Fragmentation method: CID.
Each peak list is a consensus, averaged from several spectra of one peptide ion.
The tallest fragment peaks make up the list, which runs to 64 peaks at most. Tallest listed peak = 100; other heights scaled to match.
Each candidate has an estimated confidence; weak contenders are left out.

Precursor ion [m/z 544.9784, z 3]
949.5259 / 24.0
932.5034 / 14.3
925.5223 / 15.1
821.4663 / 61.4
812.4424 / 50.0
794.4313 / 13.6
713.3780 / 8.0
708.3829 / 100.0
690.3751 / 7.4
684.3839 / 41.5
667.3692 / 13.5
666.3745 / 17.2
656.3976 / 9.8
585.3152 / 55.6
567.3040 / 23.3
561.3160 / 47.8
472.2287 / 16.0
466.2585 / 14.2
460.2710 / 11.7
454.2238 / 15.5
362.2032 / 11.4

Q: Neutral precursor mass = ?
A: (m/z − 1.00728) × 3 = 1631.913 Da.

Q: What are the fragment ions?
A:
460.2710,y4+
561.3160,y5+
708.3829,y6+
821.4663,y7+
949.5259,y8+
472.2287,b4+
585.3152,b5+
684.3839,b6+
812.4424,b7+
925.5223,b8+
690.3751,y6-H2O+
932.5034,y8-NH3+
466.2585,y8-H2O++
454.2238,b4-H2O+
567.3040,b5-H2O+
666.3745,b6-H2O+
794.4313,b7-H2O+
656.3976,a6+
362.2032,internal IFT
667.3692,b6-H2O+ iso1

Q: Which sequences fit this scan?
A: {"EKDVLVQIFTVVDK": "99%"}

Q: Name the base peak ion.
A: That's y6+ at m/z 708.3829, in other words the last 6 residues (FTVVDK), charge 1+.

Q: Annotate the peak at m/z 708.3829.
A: Peak at m/z 708.3829, assigned y6+: the last 6 residues (FTVVDK), charge 1+.

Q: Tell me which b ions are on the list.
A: b4, b5, b6, b7 and b8.